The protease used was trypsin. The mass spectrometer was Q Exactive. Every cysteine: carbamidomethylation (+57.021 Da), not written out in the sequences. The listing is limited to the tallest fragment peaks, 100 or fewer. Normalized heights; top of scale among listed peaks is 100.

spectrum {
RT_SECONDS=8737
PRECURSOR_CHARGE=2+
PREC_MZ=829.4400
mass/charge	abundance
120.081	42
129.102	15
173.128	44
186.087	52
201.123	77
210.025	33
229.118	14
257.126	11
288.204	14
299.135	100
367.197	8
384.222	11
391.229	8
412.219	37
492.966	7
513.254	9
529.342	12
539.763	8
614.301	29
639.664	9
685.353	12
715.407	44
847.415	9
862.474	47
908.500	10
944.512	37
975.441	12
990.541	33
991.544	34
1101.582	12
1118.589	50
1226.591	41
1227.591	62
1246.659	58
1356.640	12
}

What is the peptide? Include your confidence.
[+42.0106]-AANIQQQFGEQLLR - near certain

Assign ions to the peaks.
299.135 -> b3, 1246.659 -> y10, 186.087 -> int AN, 1118.589 -> y9, 862.474 -> y7, 715.407 -> y6, 120.081 -> Imm-F, 412.219 -> b4, 991.544 -> y8 isotope, 990.541 -> y8, 288.204 -> y2, 529.342 -> y4, 1101.582 -> y9-NH3, 384.222 -> a4, 257.126 -> int QQ

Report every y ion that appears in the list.
y2, y4, y6, y7, y8, y9 and y10.

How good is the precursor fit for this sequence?
We calculate m/z 829.4365, so the error is +4.3 ppm.

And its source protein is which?
Thioredoxin domain-containing protein 9 (txdc-9, Q11183), residues 2 to 15.